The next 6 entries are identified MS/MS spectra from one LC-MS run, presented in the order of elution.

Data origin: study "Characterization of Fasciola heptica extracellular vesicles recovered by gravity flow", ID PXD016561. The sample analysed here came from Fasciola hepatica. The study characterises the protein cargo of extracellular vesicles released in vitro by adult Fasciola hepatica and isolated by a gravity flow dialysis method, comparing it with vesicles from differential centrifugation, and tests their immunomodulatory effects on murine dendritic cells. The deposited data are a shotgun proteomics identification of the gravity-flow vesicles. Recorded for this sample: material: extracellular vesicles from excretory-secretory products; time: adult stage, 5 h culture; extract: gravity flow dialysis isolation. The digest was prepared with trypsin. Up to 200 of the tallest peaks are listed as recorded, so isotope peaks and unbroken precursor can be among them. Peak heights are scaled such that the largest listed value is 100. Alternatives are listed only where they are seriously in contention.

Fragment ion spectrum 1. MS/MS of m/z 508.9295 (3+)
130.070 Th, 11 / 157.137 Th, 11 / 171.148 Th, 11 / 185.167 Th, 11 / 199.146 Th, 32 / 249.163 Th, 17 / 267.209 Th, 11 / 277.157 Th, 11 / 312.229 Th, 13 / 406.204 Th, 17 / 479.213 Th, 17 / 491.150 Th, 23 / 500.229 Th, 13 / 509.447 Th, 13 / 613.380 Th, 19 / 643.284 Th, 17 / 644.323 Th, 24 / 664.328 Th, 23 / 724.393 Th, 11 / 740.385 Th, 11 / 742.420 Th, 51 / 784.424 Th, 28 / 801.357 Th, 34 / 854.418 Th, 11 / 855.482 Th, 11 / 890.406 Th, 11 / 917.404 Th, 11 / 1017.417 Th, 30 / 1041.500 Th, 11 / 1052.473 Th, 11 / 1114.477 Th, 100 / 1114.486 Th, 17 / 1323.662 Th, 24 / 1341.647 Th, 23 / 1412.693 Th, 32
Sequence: VVLVPTDGSEHSER 0.90
Modified residues: none
Theoretical neutral mass: 1523.7580 Da
Precursor mass error: +5.7 ppm
Cleavages seen: 5 of 13
From protein: Stress response protein nhaX (D915_005208, A0A2H1CA34)
Protein's organism: Fasciola hepatica
Annotated peaks: [(171.148, "a2"), (199.146, "b2"), (312.229, "b3"), (801.357, "y7"), (1017.417, "y9"), (1114.477, "y10")]

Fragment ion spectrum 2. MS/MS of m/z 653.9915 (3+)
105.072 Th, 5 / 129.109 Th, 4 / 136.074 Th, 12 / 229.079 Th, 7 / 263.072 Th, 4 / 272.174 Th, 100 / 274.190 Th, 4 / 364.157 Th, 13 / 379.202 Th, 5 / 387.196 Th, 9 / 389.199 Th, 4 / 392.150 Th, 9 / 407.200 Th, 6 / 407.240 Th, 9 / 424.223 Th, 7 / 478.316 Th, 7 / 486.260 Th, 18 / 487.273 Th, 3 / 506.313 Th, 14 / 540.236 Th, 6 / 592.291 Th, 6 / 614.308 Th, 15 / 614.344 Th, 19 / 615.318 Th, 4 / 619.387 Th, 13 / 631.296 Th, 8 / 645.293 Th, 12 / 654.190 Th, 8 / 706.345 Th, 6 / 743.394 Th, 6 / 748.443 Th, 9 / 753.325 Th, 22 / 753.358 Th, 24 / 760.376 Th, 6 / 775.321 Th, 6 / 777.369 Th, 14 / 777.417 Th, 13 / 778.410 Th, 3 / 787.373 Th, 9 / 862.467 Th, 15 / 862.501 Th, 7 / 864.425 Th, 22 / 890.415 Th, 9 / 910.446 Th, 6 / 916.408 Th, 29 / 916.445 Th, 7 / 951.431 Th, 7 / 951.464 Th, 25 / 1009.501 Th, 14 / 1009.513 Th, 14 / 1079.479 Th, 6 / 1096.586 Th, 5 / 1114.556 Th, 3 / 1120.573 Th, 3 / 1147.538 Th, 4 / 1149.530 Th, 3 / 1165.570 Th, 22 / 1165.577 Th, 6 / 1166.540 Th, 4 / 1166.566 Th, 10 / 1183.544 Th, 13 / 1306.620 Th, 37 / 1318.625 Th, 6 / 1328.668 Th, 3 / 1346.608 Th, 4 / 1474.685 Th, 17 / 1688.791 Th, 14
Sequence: VGIHVLQDM[+15.9949]SSYQVDPR 0.99
Modified residues: oxidation on M9
Theoretical neutral mass: 1958.9520 Da
Precursor mass error: +0.3 ppm
Cleavages seen: 10 of 16
From protein: Myoferlin (D915_000973, A0A4E0RXP6)
Protein's organism: Fasciola hepatica
Annotated peaks: [(136.074, "imm Y"), (263.072, "internal DM[+15.9949]"), (272.174, "y2"), (387.196, "y3"), (389.199, "y6 2+"), (407.240, "b4"), (478.316, "a5"), (486.260, "y4"), (506.313, "b5"), (592.291, "b11 2+"), (619.387, "b6"), (760.376, "y6-NH3"), (777.369, "y13 2+"), (787.373, "b14 2+"), (862.467, "b8"), (864.425, "y7"), (951.464, "y8"), (1009.513, "b9"), (1165.570, "b11-H2O"), (1166.540, "b11-NH3"), (1166.566, "b11-H2O 13C"), (1474.685, "b13"), (1688.791, "b15")]

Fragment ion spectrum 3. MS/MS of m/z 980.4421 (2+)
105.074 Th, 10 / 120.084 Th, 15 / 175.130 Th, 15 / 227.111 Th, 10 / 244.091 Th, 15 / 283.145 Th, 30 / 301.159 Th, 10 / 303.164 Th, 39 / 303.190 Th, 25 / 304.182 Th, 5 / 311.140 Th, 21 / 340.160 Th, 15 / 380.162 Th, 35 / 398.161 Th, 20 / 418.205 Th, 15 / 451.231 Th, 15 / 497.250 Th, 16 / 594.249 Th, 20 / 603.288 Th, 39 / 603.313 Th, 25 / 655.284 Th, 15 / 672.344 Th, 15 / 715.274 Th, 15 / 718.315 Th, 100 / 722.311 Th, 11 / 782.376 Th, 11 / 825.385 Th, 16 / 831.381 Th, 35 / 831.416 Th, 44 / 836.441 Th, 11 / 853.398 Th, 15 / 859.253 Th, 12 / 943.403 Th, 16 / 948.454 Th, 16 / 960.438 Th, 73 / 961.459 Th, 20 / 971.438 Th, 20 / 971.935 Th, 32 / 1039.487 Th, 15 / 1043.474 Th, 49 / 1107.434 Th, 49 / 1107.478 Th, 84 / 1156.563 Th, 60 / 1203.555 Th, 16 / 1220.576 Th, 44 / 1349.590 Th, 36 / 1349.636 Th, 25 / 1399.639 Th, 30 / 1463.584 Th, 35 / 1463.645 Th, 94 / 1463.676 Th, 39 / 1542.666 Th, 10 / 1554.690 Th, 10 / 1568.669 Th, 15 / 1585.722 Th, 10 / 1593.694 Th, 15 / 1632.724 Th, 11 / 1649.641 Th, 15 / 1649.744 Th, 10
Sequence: FYSVNELM[+15.9949]ELDNADQR 0.99
Modified residues: oxidation on M8
Theoretical neutral mass: 1958.8680 Da
Precursor mass error: +0.8 ppm
Cleavages seen: 10 of 15
From protein: ATP-binding cassette sub-family D member 4 (D915_008838, A0A4E0R2E0)
Protein's organism: Fasciola hepatica
Annotated peaks: [(120.084, "imm F"), (244.091, "internal NE"), (283.145, "a2"), (311.140, "b2"), (380.162, "b3-H2O"), (418.205, "y3"), (497.250, "b4"), (594.249, "b5-NH3"), (603.288, "y5"), (718.315, "y6"), (722.311, "b6-H2O"), (825.385, "y14 2+"), (831.381, "y7"), (853.398, "b7"), (943.403, "y8-NH3"), (960.438, "y8"), (971.438, "precursor-H2O 2+"), (971.935, "precursor-NH3 2+"), (1043.474, "y9-CH4SO"), (1107.478, "y9"), (1156.563, "y10-CH4SO"), (1203.555, "y10-NH3"), (1220.576, "y10"), (1349.590, "y11"), (1399.639, "y12-CH4SO"), (1463.645, "y12"), (1542.666, "b13"), (1632.724, "y14-NH3"), (1649.744, "y14")]

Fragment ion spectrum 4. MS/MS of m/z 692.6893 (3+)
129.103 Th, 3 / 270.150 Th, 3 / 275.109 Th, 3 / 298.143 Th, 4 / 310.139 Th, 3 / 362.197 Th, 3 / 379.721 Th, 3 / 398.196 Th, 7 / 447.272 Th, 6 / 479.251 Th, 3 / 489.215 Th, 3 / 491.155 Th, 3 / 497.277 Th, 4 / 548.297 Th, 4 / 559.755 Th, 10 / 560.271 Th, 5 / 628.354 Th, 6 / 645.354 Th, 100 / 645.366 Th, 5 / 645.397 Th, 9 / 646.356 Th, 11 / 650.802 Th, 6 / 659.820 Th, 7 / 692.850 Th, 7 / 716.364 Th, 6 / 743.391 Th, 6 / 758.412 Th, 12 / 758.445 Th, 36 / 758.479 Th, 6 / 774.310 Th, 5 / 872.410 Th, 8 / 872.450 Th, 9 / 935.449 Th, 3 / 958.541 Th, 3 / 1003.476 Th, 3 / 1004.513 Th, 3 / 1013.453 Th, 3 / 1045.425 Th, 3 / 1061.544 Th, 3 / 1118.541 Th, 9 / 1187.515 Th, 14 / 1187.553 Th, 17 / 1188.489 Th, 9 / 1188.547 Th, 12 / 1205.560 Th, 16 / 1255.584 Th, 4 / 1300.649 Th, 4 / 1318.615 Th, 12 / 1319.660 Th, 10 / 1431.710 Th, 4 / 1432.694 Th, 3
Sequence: DGKLTLDEMDSILPTAQTK 0.90
Modified residues: none
Theoretical neutral mass: 2075.0456 Da
Precursor mass error: +0.2 ppm
Cleavages seen: 8 of 18
From protein: EF-hand domain-containing protein (D915_004835, A0A4E0RB20)
Protein's organism: Fasciola hepatica
Annotated peaks: [(129.103, "y1-H2O"), (379.721, "y7 2+"), (497.277, "b5-H2O"), (548.297, "y5"), (559.755, "b10 2+"), (628.354, "b6"), (645.354, "y6"), (646.356, "y6 13C"), (650.802, "b12-H2O 2+"), (659.820, "b12 2+"), (716.364, "b13 2+"), (743.391, "b7"), (758.445, "y7"), (872.450, "b8"), (958.541, "y9"), (1003.476, "b9"), (1187.515, "b11-H2O"), (1188.489, "b11-NH3"), (1318.615, "b12"), (1431.710, "b13")]

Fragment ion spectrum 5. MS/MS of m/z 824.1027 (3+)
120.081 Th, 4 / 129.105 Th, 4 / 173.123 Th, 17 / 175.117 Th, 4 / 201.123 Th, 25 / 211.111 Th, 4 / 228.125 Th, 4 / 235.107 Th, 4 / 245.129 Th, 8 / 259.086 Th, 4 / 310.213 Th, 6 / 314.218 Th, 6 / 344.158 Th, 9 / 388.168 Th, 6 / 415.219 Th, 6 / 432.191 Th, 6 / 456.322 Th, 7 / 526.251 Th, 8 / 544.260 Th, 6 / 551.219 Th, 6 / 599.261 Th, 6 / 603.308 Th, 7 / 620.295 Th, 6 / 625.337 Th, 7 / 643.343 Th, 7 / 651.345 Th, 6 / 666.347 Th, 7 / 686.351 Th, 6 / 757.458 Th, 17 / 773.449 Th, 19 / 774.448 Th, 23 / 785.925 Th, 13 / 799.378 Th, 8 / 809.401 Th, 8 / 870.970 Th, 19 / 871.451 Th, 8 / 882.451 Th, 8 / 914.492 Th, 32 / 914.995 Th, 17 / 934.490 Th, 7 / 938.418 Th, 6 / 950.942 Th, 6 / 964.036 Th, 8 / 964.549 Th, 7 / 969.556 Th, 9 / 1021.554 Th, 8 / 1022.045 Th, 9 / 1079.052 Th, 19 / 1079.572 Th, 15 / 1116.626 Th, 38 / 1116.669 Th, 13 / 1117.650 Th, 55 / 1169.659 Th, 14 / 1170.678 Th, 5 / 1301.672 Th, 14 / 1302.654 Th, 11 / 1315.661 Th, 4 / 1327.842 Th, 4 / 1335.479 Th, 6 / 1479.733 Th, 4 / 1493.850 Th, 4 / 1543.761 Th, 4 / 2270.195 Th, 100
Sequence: TVLDDVSGILRPGVNAIM[+15.9949]GPTGSGK 0.90
Modified residues: oxidation on M18
Theoretical neutral mass: 2469.2897 Da
Precursor mass error: -1.4 ppm
Cleavages seen: 9 of 24
Annotated peaks: [(201.123, "b2"), (526.251, "b5-H2O"), (544.260, "b5"), (603.308, "y7"), (625.337, "b12-NH3 2+"), (643.343, "b6"), (686.351, "y8-CH4SO"), (785.925, "y16 2+"), (870.970, "y18 2+"), (882.451, "b9-H2O"), (914.492, "y19 2+"), (914.995, "y19 2+ 13C"), (934.490, "b18 2+"), (964.036, "y20 2+"), (1021.554, "y21 2+"), (1079.052, "y22 2+"), (1169.659, "b11"), (1301.672, "y14"), (2270.195, "y23")]

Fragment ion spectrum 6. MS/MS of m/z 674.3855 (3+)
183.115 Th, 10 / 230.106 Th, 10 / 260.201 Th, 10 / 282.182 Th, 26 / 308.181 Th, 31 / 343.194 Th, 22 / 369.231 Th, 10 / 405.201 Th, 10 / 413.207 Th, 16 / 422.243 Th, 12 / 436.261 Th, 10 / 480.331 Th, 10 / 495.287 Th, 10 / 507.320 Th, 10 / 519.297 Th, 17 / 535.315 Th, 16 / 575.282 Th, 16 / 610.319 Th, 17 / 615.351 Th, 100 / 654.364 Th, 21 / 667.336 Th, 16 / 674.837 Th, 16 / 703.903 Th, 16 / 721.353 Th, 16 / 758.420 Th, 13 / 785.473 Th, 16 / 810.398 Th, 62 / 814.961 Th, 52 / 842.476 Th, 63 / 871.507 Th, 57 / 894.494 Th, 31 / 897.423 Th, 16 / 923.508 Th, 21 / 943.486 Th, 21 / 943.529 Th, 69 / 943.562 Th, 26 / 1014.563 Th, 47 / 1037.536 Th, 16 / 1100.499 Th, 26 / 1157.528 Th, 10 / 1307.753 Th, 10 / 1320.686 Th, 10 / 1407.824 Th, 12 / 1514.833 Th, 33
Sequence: SVVGPILNNLATGAVPLTER 0.90
Modified residues: none
Theoretical neutral mass: 2020.1317 Da
Precursor mass error: +1.5 ppm
Cleavages seen: 7 of 19
From protein: Uncharacterized protein (D915_001959, A0A4E0RKV5)
Protein's organism: Fasciola hepatica
Annotated peaks: [(308.181, "y5 2+"), (343.194, "b4"), (422.243, "b5-H2O"), (535.315, "b6-H2O"), (615.351, "y5"), (842.476, "y8"), (894.494, "b9"), (943.529, "y9"), (1014.563, "y10"), (1307.753, "b14")]